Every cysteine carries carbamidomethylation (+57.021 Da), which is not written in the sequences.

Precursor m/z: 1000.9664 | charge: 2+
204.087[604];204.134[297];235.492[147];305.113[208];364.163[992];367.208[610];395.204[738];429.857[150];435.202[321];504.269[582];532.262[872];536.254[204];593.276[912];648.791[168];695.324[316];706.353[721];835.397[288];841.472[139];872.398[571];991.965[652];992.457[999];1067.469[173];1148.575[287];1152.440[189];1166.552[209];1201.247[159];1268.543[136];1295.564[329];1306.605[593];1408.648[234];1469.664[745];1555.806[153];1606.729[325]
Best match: TGVHHYSGNNVELGTACGK, very high
Mods: only the fixed ones; Formula: C83H129N27O29S; Calculated monoisotopic mass: 1999.9170 Da; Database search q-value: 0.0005; Source protein: Large ribosomal subunit protein eL30 (PSYICH_LOCUS120, A0A9P0G3Q3); Protein positions: 69-87; Taxon: Psylliodes chrysocephalus; Observed mass: 1999.918 Da; Residues whose order the peaks leave open: T1-V3, S7-N10, G18-K19
What each peak is:
ion	m/z
y2	204.134
y3	364.163
a4	367.208
b4	395.204
y4	435.202
a5	504.269
b5	532.262
y5	536.254
y6	593.276
b6	695.324
y7	706.353
y8	835.397
y16^2+	872.398
precursor-H2O^2+	991.965
precursor-NH3^2+	992.457
b10	1067.469
b12	1295.564
y13	1306.605
b13	1408.648
y14	1469.664
y15	1606.729

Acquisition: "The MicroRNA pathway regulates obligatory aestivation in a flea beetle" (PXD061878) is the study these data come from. Sample origin: Psylliodes chrysocephalus. Sample details: material: whole body, adult females (pool of 4). The digest was prepared with trypsin. Instrument: Q Exactive, HCD.